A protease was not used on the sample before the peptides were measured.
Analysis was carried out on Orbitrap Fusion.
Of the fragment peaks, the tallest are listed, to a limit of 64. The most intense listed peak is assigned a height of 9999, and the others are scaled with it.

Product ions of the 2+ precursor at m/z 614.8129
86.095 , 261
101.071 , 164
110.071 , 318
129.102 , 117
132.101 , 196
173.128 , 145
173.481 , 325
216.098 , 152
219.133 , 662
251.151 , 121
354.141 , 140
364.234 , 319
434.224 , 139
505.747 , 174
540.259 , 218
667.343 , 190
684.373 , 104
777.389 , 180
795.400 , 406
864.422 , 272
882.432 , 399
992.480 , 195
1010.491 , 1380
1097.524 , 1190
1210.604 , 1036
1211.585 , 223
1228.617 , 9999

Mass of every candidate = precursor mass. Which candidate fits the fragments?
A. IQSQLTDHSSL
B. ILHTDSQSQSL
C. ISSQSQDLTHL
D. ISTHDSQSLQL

B

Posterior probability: 99%
Fragment ions: 86.10 -> L/I immonium, 101.07 -> Q immonium, 110.07 -> H immonium, 132.10 -> y1, 219.13 -> y2, 354.14 -> int. HTD, 364.23 -> b3, 434.22 -> y4, 505.75 -> b9 2+, 540.26 -> b10-H2O 2+, 667.34 -> b6, 777.39 -> b7-H2O, 795.40 -> b7, 864.42 -> b8-H2O, 882.43 -> b8, 992.48 -> b9-H2O, 1010.49 -> b9, 1097.52 -> b10, 1228.62 -> p